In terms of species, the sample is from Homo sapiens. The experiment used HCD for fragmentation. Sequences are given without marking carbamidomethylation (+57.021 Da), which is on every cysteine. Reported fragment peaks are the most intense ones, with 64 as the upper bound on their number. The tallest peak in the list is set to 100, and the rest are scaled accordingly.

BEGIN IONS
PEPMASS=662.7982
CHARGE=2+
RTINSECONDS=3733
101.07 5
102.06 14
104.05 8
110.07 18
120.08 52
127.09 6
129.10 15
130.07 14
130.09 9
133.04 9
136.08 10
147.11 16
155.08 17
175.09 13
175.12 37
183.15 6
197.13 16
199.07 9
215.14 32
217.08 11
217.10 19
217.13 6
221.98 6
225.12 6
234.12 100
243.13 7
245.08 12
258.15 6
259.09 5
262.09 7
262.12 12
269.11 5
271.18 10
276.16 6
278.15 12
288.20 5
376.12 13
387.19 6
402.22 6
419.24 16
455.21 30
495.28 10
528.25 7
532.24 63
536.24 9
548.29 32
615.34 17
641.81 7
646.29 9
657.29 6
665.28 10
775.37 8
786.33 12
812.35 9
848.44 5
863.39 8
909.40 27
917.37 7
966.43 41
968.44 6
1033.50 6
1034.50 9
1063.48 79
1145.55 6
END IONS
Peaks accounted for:
147.11	y1 +K
278.15	y2 +M
536.24	y4 +EE
665.28	y5 +E
812.35	y6 +F
909.40	y7 +P
455.21	y7^2+
966.43	y8 +G
1063.48	y9 +P
532.24	y9^2+
262.12	b2 +NF
129.10	y1-18
130.09	y1-17
234.12	a2
127.09	int(PG-28)
155.08	int(PG)
259.09	int(EE)
528.25	int(PGPFE)
657.29	int(PGPFEE)
102.06	imm. E
104.05	imm. M
120.08	imm. F
Candidate: NFPGPFEEEMK
Probability correct: 0.99
Calculated monoisotopic mass: 1323.5805 Da
Precursor error: +1.0 ppm
Share of listed intensity explained: 54%
Backbone bonds with an ion: 8 of 10
Protein match: Acid ceramidase (ASAH1, Q13510)
Organism: Homo sapiens
Neutral mass: 1323.582 Da